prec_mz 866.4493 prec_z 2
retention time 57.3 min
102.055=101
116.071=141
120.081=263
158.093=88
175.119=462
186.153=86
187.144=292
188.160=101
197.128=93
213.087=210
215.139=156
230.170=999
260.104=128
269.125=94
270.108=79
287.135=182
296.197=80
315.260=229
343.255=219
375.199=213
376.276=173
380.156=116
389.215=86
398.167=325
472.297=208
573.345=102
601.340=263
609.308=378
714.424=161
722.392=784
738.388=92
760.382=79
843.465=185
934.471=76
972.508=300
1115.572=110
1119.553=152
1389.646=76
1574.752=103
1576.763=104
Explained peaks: 102.055 E immonium; 158.093 y1-NH3+; 175.119 y1+; 230.170 tag ion; 287.135 y2-NH3+; 315.260 a1+; 343.255 b1+; 375.199 y3+; 472.297 b2+; 573.345 a3+; 601.340 b3+; 714.424 b4+; 760.382 y6+; 843.465 b5+; 972.508 b6+; 1115.572 b7+; 1389.646 y11+
Best hit: (tmt)-IEELEEE(me)IEAER
How sure: toss-up
Alternatives: (tmt)-IEELEEE(me)LEAER [toss-up]
Neutral mass: 1730.884 Da

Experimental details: Organism(s): Mus musculus. Sample details: strain: C57BL/6 background; material: tibialis anterior muscle; health: mixed: healthy and Duchenne muscular dystrophy models; time: 80 weeks of age; multiplexed genotypes: wild type, mdx, mdx52 (3 mice each); fraction: IEF fraction 35. Proteolytic enzyme: trypsin. MS/MS on Q Exactive, fragmentation by HCD.